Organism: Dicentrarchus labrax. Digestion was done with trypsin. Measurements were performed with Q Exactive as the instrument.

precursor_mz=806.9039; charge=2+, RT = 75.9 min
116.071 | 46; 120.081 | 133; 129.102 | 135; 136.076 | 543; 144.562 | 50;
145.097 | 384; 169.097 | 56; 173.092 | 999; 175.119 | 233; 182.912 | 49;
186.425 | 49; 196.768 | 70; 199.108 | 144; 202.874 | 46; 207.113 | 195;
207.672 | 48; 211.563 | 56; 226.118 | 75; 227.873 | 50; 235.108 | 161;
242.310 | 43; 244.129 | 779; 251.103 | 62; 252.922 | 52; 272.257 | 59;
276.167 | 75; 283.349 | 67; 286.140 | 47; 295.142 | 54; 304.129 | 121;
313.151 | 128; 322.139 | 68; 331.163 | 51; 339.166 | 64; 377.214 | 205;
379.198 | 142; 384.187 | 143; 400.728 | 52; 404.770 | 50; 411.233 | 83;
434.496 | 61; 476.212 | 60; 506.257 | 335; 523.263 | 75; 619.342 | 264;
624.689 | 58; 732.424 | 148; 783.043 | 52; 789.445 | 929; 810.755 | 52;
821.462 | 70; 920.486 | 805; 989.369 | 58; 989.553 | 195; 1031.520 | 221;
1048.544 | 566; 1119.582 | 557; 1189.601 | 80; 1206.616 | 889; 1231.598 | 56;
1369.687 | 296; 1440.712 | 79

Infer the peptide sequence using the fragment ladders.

Taking the precursor at m/z 806.9039 with its charge of 2+, we get a neutral mass of 1611.793 Da.

Here is the y series, read from the C-terminus and starting from water plus a proton (19.018):
y1 175.119: +156.101 = R
y2 276.167: +101.048 = T
y3 377.214: +101.047 = T
y4 506.257: +129.043 = E
y5 619.342: +113.085 = L/I
y6 732.424: +113.082 = L/I
y7 789.445: +57.021 = G
y8 920.486: +131.041 = M
y9 1048.544: +128.058 = Q
y10 1119.582: +71.038 = A
y11 1206.616: +87.034 = S
y12 1369.687: +163.071 = Y
y13 1440.712: +71.025 = A
Subtracting the last y ion from MH+: 172.09 = a gap that may be A + T (this step gives no order)

With a proton (1.007) as the starting point, the b ladder from the N-terminus reads:
b2 173.092: +172.085 = a gap that may be A + T (this step gives no order)
b3 244.129: +71.037 = A

Reading, N- to C-terminus: <172.085>AYSAQMGLLETTR (unresolved stretches are given as masses). I and L are not distinguished.

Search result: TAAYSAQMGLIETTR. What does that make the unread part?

Gap 172.085 -> TA (172.085)
The peptide's calculated mass is 1611.793 Da.

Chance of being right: 99%
Labelled peaks:
175.119 → y1+
276.167 → y2+
377.214 → y3+
506.257 → y4+
619.342 → y5+
732.424 → y6+
789.445 → y7+
920.486 → y8+
1048.544 → y9+
1119.582 → y10+
1206.616 → y11+
1369.687 → y12+
1440.712 → y13+
173.092 → b2+
244.129 → b3+
1031.520 → y9-NH3+
226.118 → b3-H2O+
476.212 → b5-H2O+
145.097 → a2+
207.113 → internal-AY-CO
235.108 → internal-AY
251.103 → internal-YS
304.129 → internal-AYS-H2O
322.139 → internal-AYS
136.076 → immonium Y